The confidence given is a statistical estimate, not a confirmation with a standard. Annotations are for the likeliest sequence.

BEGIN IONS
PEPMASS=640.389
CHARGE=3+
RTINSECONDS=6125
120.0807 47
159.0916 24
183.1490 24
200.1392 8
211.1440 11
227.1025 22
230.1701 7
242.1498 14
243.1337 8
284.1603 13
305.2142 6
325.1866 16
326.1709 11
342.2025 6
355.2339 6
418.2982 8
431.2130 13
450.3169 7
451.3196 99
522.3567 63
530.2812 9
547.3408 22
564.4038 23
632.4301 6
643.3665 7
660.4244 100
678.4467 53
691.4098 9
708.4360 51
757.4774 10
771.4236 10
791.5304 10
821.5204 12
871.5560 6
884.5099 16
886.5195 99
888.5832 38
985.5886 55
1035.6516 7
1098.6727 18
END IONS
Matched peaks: 451.3196 y(1)+; 678.4467 y(3)+; 120.0807 imm. F; 888.5832 y(5)+; 564.4038 y(2)+; 325.1866 int PIN; 884.5099 b(8)+; 431.2130 b(4)+; 284.1603 b(3)-H2O+; 791.5304 y(4)+; 771.4236 b(7)+; 530.2812 b(5)+; 643.3665 b(6)+; 1035.6516 y(6)+; 305.2142 intact tag; 871.5560 y(5)-NH3+; 355.2339 int LQL; 342.2025 int LEV
Ranking:
1. STLEVLQLFPINIK(tmtpro) (very strong, 99%)
Modified residues: a TMTpro tag on K14
Calculated mass: 1918.1464 Da
Share of listed intensity explained: 39%
Bond coverage: 10 of 13
Precursor neutral mass: 1918.145 Da
Order taken from the database: S1-E4

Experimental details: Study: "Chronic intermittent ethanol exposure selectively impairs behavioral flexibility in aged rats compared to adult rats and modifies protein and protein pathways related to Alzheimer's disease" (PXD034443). The origin of the sample is Rattus norvegicus. Experimental condition: material: hippocampus; time: young adult (8 weeks old at start); tmt mix: ethanol gavage and water gavage rats; fraction: 15. Digested with trypsin. The instrument in this experiment was Q Exactive HF.